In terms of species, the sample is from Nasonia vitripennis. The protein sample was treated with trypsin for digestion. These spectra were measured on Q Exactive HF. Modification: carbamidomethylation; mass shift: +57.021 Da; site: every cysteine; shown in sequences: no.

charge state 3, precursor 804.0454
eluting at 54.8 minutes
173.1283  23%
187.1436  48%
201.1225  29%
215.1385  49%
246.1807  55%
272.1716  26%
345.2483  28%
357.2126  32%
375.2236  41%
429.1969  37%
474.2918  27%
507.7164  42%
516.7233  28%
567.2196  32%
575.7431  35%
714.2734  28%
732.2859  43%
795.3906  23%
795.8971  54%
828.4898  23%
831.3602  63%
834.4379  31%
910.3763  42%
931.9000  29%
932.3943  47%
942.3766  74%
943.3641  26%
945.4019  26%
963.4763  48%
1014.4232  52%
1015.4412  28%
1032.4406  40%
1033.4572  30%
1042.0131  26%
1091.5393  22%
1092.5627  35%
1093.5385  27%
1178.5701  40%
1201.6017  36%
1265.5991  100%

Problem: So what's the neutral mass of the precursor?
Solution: 2409.114 Da, obtained as 3 × (m/z − 1.00728).

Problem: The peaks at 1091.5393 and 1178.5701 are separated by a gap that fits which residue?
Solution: The gap is 87.0308, which matches serine (S), residue mass 87.0320.

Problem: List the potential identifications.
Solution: EHGSSSFVNSISSQENM(ox)VVEVK [confident, 99%]

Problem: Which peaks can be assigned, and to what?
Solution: 246.1807 y2 | 375.2236 y3 | 474.2918 y4 | 834.4379 y7 | 963.4763 y8 | 1091.5393 y9 | 1178.5701 y10 | 1265.5991 y11 | 732.2859 b7 | 831.3602 b8 | 945.4019 b9 | 1032.4406 b10 | 516.7233 b10++ | 357.2126 y3-H2O | 1201.6017 y11-CH4SO | 567.2196 b6-H2O | 1014.4232 b10-H2O | 507.7164 b10-H2O++ | 910.3763 b17-H2O++ | 173.1283 int SI-CO | 201.1225 int SI

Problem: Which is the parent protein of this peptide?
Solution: CUB domain-containing protein (100123346, A0A7M7G9Y2), residues 141 to 162.

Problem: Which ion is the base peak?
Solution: At m/z 1265.5991 the ion is y11, which denotes the last 11 residues (SSQENMVVEVK), charge 1+.

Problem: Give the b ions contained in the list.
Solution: b7, b8, b9 and b10.

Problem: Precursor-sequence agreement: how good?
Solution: The m/z calculates to 804.0445, so the error is +1.1 ppm.